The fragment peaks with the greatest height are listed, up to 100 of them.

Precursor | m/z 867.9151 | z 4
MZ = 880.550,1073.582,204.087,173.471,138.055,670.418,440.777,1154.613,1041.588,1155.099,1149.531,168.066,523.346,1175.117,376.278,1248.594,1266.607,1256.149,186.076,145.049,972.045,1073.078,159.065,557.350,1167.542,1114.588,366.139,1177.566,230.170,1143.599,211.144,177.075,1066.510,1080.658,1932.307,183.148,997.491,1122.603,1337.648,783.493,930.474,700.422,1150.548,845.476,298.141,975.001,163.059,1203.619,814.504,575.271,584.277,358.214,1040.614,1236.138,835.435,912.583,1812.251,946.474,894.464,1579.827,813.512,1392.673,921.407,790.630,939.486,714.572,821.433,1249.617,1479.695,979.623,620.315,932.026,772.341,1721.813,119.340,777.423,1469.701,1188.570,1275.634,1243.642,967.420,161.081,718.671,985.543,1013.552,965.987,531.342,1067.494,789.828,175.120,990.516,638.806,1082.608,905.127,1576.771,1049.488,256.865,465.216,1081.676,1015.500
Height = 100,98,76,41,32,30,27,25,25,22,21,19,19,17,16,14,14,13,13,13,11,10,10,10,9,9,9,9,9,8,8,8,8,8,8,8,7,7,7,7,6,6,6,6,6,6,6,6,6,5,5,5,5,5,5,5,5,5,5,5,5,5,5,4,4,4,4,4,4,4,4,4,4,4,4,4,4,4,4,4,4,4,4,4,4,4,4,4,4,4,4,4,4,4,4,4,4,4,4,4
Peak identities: y1 (376.28); y2 (523.35); y3 (670.42); y4 (783.49); y5 (880.55); y5^2 (440.78); y6 (979.62); y7 (1080.66); HexNAc fragment oxonium (138.06); HexNAc-2H2O oxonium (168.07); HexNAc-H2O oxonium (186.08); HexNAc oxonium (204.09); HexHexNAc oxonium (366.14); Y0^2 (972.05); Y1^2 (1073.58); Y2^2 (1175.12); Y3^2 (1256.15); internal PL-28 (183.15); internal PL (211.14); internal PLF (358.21); whole tag (230.17)
ID: [TMT6plex]-ANDSM[Oxidation]VTVPLFFK[TMT6plex] plus an N-glycan near 1525 Da; its composition is open, taking the precursor as the M+1 isotope peak
Conf.: 90%

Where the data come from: The sample was obtained from Chlamydomonas reinhardtii. The study examines extracellular vesicles released by the green microalga Chlamydomonas reinhardtii at different growth stages and under nitrogen depletion. EV proteomes were compared across logarithmic growth, nitrogen depletion and plateau (stationary) stage cultures, each in triplicate. Cells grown in TAP or nitrogen-free TAP under continuous light at 25 °C; extracellular vesicles isolated from culture medium and proteins analysed by LC-MS/MS on an Orbitrap Fusion. Experimental condition: material: extracellular vesicles from culture medium. The enzyme used for digestion was trypsin. Note that the data were acquired on Orbitrap Fusion with HCD fragmentation.